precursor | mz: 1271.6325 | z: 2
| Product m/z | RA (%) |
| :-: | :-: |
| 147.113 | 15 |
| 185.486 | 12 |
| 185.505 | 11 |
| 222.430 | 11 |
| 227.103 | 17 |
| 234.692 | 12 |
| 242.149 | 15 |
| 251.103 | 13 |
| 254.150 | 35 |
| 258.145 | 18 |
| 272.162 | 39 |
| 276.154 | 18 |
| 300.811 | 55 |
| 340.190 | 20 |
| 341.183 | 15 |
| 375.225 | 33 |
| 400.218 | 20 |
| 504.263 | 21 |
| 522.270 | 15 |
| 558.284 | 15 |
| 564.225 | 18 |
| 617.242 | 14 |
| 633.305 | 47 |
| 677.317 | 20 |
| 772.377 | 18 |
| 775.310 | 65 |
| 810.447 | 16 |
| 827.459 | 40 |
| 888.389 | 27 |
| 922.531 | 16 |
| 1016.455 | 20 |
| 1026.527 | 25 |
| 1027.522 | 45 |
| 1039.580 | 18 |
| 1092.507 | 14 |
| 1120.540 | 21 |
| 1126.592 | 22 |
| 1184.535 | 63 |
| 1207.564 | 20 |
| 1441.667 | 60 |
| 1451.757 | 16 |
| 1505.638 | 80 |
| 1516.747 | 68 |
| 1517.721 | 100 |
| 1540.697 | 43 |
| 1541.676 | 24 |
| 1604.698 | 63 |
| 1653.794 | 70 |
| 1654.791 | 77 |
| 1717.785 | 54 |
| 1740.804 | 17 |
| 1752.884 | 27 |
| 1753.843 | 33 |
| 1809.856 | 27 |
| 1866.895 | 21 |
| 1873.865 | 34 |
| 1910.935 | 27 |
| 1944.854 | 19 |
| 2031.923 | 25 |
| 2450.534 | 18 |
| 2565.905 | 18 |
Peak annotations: 147.11 is y1 +K, 276.15 is y2 +E, 375.23 is y3 +V, 504.26 is y4 +E, 633.31 is y5 +E, 1092.51 is y10, 1516.75 is y14, 1653.79 is y15 +H, 1752.88 is y16 +V, 251.10 is b2 +SY, 564.23 is b5 +SPE, 677.32 is b6 +L, 1026.53 is b9 +IVH, 258.15 is y2-H2O, 772.38 is b7-H2O, 340.19 is int PEL, 1654.79 is y15 13C
Candidates, best first:
  SYSPELIVHPVLDSSDAVEEVEK	99%
Modified residues: none
Elemental formula: C112H176N26O41
Bond coverage: 12 of 22
Precursor neutral mass: 2541.250 Da
Residues whose order the peaks leave open: S1-Y2, S3-E5, P10-D13, S14-V18
Looks chimeric with: ISALQSAGVIVSM[+15.9949]SPAQLGTC[+57.0215]M[+15.9949]YK (2+, m/z 1272.63): 272.16 is b3, 617.24 is y4, 775.31 is y6, 827.46 is b9, 1016.46 is y8, 1505.64 is y13

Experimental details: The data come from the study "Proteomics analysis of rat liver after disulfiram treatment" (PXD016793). The specimen is from Rattus norvegicus. Sample conditions: strain: Sprague-Dawley; material: liver; treatment: none (standard diet alone); dose: 0 mg/kg body weight; medium: standard diet; time: 12 weeks. Protein digestion was performed with trypsin. Instrument = Q Exactive; fragmentation = HCD.